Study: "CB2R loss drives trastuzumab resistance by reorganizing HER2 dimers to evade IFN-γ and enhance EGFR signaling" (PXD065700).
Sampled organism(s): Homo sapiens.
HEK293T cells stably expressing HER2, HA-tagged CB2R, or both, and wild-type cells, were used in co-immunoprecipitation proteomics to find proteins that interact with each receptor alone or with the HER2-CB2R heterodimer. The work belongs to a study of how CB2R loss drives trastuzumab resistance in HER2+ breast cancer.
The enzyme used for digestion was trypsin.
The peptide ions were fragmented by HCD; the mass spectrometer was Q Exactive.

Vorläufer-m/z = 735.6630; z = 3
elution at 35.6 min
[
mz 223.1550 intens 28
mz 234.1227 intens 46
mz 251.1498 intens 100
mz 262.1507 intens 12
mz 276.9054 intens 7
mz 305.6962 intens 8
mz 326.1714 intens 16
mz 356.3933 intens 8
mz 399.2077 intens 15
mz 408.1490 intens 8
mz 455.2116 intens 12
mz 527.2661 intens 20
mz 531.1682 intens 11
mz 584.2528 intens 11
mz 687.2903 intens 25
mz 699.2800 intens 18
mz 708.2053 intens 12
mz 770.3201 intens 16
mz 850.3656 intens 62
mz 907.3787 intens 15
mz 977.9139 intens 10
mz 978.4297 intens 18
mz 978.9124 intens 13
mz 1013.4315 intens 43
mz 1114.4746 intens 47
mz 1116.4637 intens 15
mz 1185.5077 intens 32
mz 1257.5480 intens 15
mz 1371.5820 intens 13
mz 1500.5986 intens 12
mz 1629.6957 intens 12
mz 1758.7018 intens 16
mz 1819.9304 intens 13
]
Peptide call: IHPVEEEDAATYYC(+57.02)QHSR [99%]
PTMs: carbamidomethylation on C14 | Monoisotopic mass: 2203.9593 Da | Mass error: +3.6 ppm | Explained intensity: 69% | Bond coverage: 12 of 17 | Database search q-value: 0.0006 | Measured neutral mass: 2203.967 Da | Specificity: one end was not made by the enzyme
Annotation: y2 at 262.1507, y3 at 399.2077, y4 at 527.2661, y5 at 687.2903, y6 at 850.3656, y7 at 1013.4315, y8 at 1114.4746, y9 at 1185.5077, y11 at 1371.5820, y12 at 1500.5986, y14 at 1758.7018, y16²⁺ at 977.9139, b2 at 251.1498, y9-H2O²⁺ at 584.2528, a2 at 223.1550, internal PVE at 326.1714, internal PVEE at 455.2116, internal PVEEED at 699.2800